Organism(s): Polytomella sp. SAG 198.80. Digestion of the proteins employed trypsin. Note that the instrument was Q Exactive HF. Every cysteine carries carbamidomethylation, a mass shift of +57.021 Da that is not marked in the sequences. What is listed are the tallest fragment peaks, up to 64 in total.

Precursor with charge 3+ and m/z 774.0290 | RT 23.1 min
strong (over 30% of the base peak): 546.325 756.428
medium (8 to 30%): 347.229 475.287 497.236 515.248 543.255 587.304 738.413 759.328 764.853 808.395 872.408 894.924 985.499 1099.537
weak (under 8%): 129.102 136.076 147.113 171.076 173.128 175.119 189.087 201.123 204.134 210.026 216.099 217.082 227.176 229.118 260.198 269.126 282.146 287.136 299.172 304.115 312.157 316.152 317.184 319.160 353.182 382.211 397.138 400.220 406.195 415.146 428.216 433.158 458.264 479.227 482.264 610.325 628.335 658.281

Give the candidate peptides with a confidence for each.
TDSEVTVDMDKNILTDHSN(deam)GK
Chance of being right: 98%

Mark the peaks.
| m/z | ion |
|---|---|
| 129.102 | y1-H2O |
| 147.113 | y1 |
| 189.087 | a2 |
| 204.134 | y2 |
| 217.082 | b2 |
| 304.115 | b3 |
| 316.152 | internal SEV |
| 319.160 | y3 |
| 406.195 | y4 |
| 415.146 | b4-H2O |
| 433.158 | b4 |
| 543.255 | y5 |
| 658.281 | y6 |
| 759.328 | y7 |
| 872.408 | y8 |
| 894.924 | y16++ |
| 985.499 | y9 |
| 1099.537 | y10 |